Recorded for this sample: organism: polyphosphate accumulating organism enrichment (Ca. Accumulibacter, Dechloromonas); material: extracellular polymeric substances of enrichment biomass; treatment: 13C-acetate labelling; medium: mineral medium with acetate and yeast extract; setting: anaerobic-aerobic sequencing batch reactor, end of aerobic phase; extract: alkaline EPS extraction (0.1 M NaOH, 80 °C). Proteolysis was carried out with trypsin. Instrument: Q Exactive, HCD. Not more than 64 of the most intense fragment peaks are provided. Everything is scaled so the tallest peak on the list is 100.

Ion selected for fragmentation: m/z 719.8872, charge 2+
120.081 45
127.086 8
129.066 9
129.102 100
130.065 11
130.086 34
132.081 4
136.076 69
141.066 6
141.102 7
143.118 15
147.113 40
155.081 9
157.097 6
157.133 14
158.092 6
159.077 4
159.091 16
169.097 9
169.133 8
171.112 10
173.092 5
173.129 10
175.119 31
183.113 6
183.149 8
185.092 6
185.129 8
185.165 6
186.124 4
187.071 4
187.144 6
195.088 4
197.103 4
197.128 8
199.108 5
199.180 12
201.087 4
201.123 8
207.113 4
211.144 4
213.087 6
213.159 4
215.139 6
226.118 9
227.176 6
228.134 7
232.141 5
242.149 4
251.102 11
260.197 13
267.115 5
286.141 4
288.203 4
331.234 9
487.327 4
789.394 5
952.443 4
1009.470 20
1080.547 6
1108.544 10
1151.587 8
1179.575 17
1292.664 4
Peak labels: 147.113 y1, 260.197 y2, 331.234 y3, 487.327 y5, 789.394 b7, 952.443 b8, 1009.470 b9, 1108.544 b10, 1179.575 b11, 1292.664 b12, 129.102 y1-H2O, 130.086 y1-NH3, 197.103 b2-NH3, 1080.547 a10, 1151.587 a11, 228.134 internal GVA, 120.081 imm. F, 136.076 imm. Y
Proposed peptides:
* GRDFLEAYGVAIK | confident, 99%
PTMs: none | Matched intensity: 53% | Backbone bonds with an ion: 6 of 12 | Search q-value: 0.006